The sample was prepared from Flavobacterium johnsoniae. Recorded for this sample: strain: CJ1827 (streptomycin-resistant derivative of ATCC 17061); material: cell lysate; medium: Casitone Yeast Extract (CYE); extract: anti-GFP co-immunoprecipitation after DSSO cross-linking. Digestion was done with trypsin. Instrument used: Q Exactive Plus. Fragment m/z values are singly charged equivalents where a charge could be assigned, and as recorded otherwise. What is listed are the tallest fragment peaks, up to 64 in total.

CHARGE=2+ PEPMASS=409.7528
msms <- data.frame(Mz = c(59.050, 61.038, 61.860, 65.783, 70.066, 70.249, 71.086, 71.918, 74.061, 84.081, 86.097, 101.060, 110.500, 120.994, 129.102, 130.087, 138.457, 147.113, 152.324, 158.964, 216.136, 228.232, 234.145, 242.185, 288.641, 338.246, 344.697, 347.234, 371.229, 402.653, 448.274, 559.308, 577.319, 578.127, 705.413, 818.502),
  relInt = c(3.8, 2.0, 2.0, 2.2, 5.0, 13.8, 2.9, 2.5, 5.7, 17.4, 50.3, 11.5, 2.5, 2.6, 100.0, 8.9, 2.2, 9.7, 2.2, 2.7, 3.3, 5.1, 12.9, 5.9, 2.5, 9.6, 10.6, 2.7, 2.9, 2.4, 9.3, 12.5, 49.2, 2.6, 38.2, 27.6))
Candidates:
* LKETLSK | strong
Modifications: none
Elemental formula: C36H67N9O12
Error: +0.2 ppm
Intensity explained: 81%
Neutral mass: 817.491 Da
Order not fixed by the main ion series: T4-L5
Assigned peaks: 129.102 [y1-H2O], 86.097 [imm. L/I], 577.319 [y5], 705.413 [y6], 818.502 [p], 84.081 [imm. K-NH3], 234.145 [y2], 559.308 [y5-H2O], 344.697 [y6-NH3++], 147.113 [y1], 448.274 [y4], 130.087 [y1-NH3], 242.185 [b2], 74.061 [imm. T], 216.136 [y2-H2O], 371.229 [b3]